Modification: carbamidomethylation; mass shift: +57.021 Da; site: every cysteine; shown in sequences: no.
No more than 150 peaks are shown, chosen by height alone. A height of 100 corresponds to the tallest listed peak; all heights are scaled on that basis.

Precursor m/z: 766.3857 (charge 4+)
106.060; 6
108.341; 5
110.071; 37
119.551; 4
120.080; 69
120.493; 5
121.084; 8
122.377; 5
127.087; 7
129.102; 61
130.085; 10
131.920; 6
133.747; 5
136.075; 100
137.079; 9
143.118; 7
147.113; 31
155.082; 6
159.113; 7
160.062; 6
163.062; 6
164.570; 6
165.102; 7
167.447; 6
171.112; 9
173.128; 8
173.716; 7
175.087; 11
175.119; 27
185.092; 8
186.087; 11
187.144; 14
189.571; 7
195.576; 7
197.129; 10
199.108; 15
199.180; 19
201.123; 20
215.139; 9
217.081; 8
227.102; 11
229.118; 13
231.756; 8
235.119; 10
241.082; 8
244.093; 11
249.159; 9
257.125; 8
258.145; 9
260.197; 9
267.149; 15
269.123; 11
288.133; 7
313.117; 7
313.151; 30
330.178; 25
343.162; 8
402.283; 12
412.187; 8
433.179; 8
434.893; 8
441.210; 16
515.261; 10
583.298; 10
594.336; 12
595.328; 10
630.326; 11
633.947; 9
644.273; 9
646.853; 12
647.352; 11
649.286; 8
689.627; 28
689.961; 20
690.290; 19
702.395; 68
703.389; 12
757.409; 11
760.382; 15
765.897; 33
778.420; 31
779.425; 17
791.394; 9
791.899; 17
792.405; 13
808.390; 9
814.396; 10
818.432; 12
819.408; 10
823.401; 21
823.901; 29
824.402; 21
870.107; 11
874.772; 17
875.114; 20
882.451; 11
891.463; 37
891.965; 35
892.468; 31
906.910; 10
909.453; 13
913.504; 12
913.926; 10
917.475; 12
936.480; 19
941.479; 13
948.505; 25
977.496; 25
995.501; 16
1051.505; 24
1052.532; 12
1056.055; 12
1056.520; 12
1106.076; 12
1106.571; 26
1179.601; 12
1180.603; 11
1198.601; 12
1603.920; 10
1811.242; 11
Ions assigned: 175.119 y1, 594.336 y4, 936.480 y7, 1051.505 y8, 1179.601 y9, 646.853 y10(2+), 891.463 y14(2+), 1106.076 y18(2+), 1198.601 y20(2+), 874.772 y22(3+), 917.475 y23(3+), 185.092 b2, 313.151 b3, 441.210 b4, 819.408 y6-18, 882.451 y14-18(2+), 649.286 b6-18, 343.162 internal-VQD, 120.080 immonium F, 136.075 immonium Y, 121.084 immonium F iso1, 137.079 immonium Y iso1, 647.352 y10(2+) iso1, 875.114 y22(3+) iso1, 891.965 y14(2+) iso1, 892.468 y14(2+) iso2, 1106.571 y18(2+) iso1, 1180.603 y9 iso1
Putative peptide: (+26)-TGQQPENATNTIFVQDIKDVQDKYQR
Confidence: 35%
Alternatives: none of these, probability 65%
Measured neutral mass: 3061.514 Da

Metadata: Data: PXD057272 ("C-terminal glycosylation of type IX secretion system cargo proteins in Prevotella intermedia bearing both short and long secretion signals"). The sample was taken from Prevotella intermedia ATCC 25611 = DSM 20706. Sample details: strain: ATCC 25611; medium: brain-heart infusion and tryptic soy broth with hemin, vitamin K and cysteine; time: 24 h growth. The digesting enzyme was trypsin. The mass spectrometer was Orbitrap Fusion Lumos.